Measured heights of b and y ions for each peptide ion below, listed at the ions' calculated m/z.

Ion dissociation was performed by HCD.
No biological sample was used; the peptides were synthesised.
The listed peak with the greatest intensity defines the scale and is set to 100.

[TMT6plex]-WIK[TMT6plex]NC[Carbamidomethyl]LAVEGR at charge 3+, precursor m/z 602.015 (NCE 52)
175.119; 52 "y1"
232.140; 100 "y2"
361.183; 11 "y3"
416.250; 62 "b1"
443.799; 22 "b3^2"
460.251; 7 "y4"
500.821; 19 "b4^2"
529.334; 23 "b2"
531.289; 11 "y5"
580.836; 18 "b5^2"
637.378; 3 "b6^2"
644.373; 6 "y6"
672.897; 2 "b7^2"
804.403; 4 "y7"
918.446; 4 "y8"
1000.634; 1 "b4"

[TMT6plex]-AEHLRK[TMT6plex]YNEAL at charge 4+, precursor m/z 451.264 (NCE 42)
132.102; 47 "y1"
203.139; 8 "y2"
279.503; 3 "b5^3"
284.158; 15 "b3^2"
301.207; 15 "b1"
340.700; 2 "b4^2"
398.589; 7 "b6^3"
418.751; 7 "b5^2"
430.250; 52 "b2"
452.943; 13 "b7^3"
490.958; 100 "b8^3"
533.972; 33 "b9^3"
567.309; 26 "b3"
680.393; 6 "b4"
735.933; 4 "b8^2"
836.494; 3 "b5"

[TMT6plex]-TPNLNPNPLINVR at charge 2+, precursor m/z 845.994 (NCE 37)
175.119; 26 "y1"
274.187; 6 "y2"
331.218; 100 "b1"
388.230; 10 "y3"
501.314; 6 "y4"
542.314; 20 "b3"
614.398; 2 "y5"
655.398; 19 "b4"
680.888; 4 "y12^2"
711.451; 26 "y6"
769.441; 48 "b5"
825.494; 5 "y7"
866.493; 2 "b6"
922.547; 63 "y8"
980.536; 23 "b7"
1036.590; 22 "y9"
1149.674; 11 "y10"
1190.673; 4 "b9"
1263.717; 6 "y11"
1303.757; 2 "b10"
1360.770; 75 "y12"
1417.800; 5 "b11"

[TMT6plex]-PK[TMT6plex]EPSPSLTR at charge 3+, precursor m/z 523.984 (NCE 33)
175.119; 37 "y1"
276.167; 2 "y2"
287.171; 3 "y5^2"
342.744; 11 "b2^2"
379.214; 2 "y7^2"
389.251; 2 "y3"
407.265; 100 "b3^2"
455.792; 4 "b4^2"
476.283; 1 "y4"
499.308; 31 "b5^2"
573.336; 13 "y5"
591.350; 30 "b7^2"
622.364; 3 "y9^2"
647.892; 30 "b8^2"
660.367; 3 "y6"
698.416; 33 "b9^2"
757.420; 38 "y7"
813.523; 2 "b3"
886.463; 2 "y8"

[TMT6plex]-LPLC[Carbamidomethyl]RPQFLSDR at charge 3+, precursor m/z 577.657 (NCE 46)
175.119; 100 "y1"
290.146; 4 "y2"
343.254; 78 "b1"
377.178; 9 "y3"
431.725; 2 "y7^2"
435.265; 5 "b5^2"
440.307; 9 "b2"
490.262; 11 "y4"
547.821; 9 "b7^2"
553.391; 21 "b3"
589.790; 2 "y9^2"
621.355; 4 "b8^2"
637.330; 14 "y5"
646.332; 3 "y10^2"
694.859; 10 "y11^2"
713.422; 4 "b4"
765.389; 7 "y6"
778.926; 2 "b11^2"
862.442; 42 "y7"

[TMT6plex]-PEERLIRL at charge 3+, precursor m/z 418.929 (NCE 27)
132.102; 17 "y1"
288.203; 22 "y2"
371.208; 61 "b4^2"
401.287; 81 "y3"
427.750; 100 "b5^2"
484.292; 96 "b6^2"
514.371; 90 "y4"

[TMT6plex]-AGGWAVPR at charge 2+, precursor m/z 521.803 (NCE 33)
175.119; 61 "y1"
272.172; 78 "y2"
301.207; 43 "b1"
358.229; 10 "b2"
371.240; 8 "y3"
415.250; 8 "b3"
442.277; 8 "y4"
601.330; 27 "b4"
628.357; 4 "y5"
672.367; 100 "b5"
685.378; 4 "y6"
742.399; 29 "y7"
771.435; 92 "b6"

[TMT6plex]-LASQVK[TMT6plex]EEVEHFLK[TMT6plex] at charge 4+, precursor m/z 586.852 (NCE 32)
318.718; 2 "y3^2"
343.254; 2 "b1"
376.276; 28 "y1"
387.247; 29 "y4^2"
414.291; 1 "b2"
451.768; 4 "y5^2"
489.360; 64 "y2"
501.303; 5 "y6^2"
543.358; 11 "b6^2"
565.824; 3 "y7^2"
570.326; 73 "b11^3"
607.879; 13 "b7^2"
619.349; 31 "b12^3"
629.382; 5 "b4"
636.428; 54 "y3"
657.043; 9 "b13^3"
668.051; 2 "y13^3"
672.400; 30 "b8^2"
721.935; 24 "b9^2"
773.487; 9 "y4"
786.456; 100 "b10^2"
854.985; 10 "b11^2"
902.530; 3 "y5"

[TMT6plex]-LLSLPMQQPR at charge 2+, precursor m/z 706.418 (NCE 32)
175.119; 7 "y1"
272.172; 21 "y2"
343.254; 98 "b1"
400.230; 5 "y3"
456.338; 64 "b2"
528.289; 4 "y4"
543.370; 55 "b3"
656.454; 87 "b4"
659.329; 2 "y5"
753.507; 3 "b5"
756.382; 93 "y6"
869.466; 24 "y7"
884.548; 21 "b6"
956.498; 83 "y8"
1012.606; 25 "b7"
1069.582; 100 "y9"
1140.665; 28 "b8"

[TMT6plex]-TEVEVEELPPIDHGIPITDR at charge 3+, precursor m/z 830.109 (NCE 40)
175.119; 34 "y1"
331.218; 9 "b1"
391.194; 4 "y3"
454.751; 4 "y8^2"
460.260; 35 "b2"
504.278; 1 "y4"
512.265; 3 "y9^2"
559.329; 32 "b3"
601.330; 44 "y5"
665.859; 7 "y12^2"
688.371; 100 "b4"
714.414; 7 "y6"
771.436; 27 "y7"
787.440; 49 "b5"
908.495; 52 "y8"
916.482; 64 "b6"
1023.522; 11 "y9"
1045.525; 55 "b7"
1136.606; 6 "y10"
1157.604; 2 "b19^2"
1158.609; 10 "b8"
1233.659; 16 "y11"
1330.711; 13 "y12"

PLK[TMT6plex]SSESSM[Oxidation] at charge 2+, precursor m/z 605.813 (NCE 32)
166.053; 80 "y1"
211.144; 12 "b2"
253.085; 64 "y2"
328.221; 16 "b4^2"
340.117; 25 "y3"
371.737; 7 "b5^2"
436.258; 42 "b6^2"
479.774; 41 "b7^2"
523.290; 29 "b8^2"
556.192; 5 "y5"
568.402; 71 "b3"
643.224; 12 "y6"
655.434; 28 "b4"
742.466; 31 "b5"
871.509; 100 "b6"
958.541; 72 "b7"
1000.482; 45 "y7"
1045.573; 46 "b8"
1113.566; 10 "y8"

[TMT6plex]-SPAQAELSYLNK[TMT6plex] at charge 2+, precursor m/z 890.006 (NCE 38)
317.202; 100 "b1"
376.276; 43 "y1"
414.255; 3 "b2"
485.292; 22 "b3"
490.319; 47 "y2"
603.403; 30 "y3"
613.351; 32 "b4"
684.388; 18 "b5"
731.909; 1 "y11^2"
766.466; 19 "y4"
813.430; 30 "b6"
853.498; 30 "y5"
926.514; 13 "b7"
966.582; 15 "y6"
1013.547; 13 "b8"
1095.625; 11 "y7"
1166.662; 13 "y8"
1176.610; 7 "b9"
1289.694; 5 "b10"
1294.720; 4 "y9"
1365.758; 2 "y10"
1403.737; 3 "b11"
1462.810; 12 "y11"